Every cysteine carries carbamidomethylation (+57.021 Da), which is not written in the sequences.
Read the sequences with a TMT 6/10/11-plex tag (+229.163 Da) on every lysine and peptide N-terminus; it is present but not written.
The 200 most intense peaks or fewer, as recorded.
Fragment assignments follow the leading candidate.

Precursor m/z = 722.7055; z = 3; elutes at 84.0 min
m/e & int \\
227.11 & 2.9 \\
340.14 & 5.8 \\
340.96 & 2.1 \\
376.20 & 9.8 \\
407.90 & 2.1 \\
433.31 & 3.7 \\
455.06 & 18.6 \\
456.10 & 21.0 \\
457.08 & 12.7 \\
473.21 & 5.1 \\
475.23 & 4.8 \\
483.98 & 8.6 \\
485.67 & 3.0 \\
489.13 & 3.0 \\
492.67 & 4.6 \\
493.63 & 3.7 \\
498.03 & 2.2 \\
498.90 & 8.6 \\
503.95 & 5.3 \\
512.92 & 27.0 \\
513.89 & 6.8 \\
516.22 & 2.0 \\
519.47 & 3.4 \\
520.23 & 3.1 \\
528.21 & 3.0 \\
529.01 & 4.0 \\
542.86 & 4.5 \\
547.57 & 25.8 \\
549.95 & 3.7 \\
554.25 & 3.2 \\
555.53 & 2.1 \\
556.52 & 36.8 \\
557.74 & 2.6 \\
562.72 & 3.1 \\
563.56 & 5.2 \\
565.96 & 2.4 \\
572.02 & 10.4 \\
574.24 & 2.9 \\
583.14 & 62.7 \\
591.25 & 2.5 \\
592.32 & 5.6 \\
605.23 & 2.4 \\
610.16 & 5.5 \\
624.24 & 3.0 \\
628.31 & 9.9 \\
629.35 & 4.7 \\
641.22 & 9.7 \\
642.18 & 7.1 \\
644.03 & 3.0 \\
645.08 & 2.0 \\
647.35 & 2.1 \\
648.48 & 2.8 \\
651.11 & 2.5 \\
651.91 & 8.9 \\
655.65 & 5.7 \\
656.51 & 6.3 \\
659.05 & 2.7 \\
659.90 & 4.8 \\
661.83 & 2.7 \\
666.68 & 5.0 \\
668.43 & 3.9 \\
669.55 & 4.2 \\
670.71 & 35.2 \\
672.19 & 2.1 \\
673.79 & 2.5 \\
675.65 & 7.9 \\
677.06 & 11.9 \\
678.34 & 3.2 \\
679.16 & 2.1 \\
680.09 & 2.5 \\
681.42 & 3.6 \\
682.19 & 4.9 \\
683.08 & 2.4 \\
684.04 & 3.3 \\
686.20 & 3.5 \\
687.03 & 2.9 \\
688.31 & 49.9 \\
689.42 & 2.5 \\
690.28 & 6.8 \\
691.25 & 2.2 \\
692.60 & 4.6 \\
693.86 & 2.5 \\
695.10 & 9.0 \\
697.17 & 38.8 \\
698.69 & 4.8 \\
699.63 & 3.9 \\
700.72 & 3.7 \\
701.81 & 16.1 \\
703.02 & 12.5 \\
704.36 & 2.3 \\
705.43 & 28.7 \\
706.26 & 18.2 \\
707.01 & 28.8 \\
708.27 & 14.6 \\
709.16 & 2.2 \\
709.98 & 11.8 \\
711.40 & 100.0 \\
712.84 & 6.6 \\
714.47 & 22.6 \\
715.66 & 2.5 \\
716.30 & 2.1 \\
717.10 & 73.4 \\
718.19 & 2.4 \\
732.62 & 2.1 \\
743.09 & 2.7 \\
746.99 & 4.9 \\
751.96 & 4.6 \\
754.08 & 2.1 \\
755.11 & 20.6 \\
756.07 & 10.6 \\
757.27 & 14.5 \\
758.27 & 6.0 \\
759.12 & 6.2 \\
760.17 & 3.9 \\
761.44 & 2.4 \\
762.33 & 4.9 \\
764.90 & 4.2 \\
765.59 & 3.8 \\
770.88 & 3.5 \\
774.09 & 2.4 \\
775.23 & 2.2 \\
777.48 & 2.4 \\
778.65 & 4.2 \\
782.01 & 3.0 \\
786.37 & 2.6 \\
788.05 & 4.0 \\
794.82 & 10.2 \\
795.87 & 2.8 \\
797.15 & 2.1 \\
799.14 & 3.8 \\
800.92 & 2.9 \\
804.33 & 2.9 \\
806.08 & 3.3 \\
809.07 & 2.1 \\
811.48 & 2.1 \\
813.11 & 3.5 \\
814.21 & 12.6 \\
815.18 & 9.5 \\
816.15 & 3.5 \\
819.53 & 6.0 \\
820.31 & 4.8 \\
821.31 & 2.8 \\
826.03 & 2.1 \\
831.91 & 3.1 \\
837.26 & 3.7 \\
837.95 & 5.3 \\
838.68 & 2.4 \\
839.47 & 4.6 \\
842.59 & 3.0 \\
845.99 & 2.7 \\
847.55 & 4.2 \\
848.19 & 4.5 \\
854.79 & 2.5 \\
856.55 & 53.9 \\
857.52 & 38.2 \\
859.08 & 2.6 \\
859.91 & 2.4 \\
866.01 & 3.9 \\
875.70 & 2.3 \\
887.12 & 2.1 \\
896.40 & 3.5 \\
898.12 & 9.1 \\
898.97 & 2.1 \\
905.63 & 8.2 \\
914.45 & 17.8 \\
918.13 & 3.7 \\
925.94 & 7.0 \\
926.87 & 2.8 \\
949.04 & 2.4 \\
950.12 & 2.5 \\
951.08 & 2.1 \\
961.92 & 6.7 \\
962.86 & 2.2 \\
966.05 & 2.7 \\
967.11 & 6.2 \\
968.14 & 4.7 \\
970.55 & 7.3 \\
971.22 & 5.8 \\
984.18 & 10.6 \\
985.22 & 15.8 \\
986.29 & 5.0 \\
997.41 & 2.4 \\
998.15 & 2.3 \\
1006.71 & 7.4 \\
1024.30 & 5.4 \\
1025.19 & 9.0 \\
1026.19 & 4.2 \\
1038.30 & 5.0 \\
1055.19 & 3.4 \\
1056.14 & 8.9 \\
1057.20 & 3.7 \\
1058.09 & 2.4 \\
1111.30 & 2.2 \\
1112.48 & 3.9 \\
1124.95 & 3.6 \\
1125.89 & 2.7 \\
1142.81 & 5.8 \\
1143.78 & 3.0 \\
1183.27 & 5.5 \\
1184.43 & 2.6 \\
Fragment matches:
ion	m/z
y3 +IAH	340.14
y4 +D	455.06
y5 +W	641.22
y6 +N	755.11
y8 +QT	984.18
y10^2+ +SA	572.02
y12^2+ +PL	677.06
y13^2+ +G	705.43
b5	757.27
b6 +G	814.21
b9^2+ +PLS	556.52
b14^2+	856.55
b12-H2O^2+	697.17
b4 or y11^2+	628.31
y6 M+1	756.07
b5 M+1	758.27
Likeliest peptide: GVEIEGPLSAQTNWDIAH
Estimated confidence: almost certain
Runners-up: none
PTMs: only the fixed ones; Error: -0.4 ppm; Share of listed intensity explained: 19%; Bond coverage: 9 of 17; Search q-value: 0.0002; Taxon: Mus musculus

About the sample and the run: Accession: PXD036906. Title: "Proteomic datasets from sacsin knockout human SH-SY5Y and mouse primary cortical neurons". The sample is from Mus musculus. Protein digestion was performed with trypsin. Ions fragmented via CID. Fragments were measured at unit resolution, so match them within 0.5 m/z.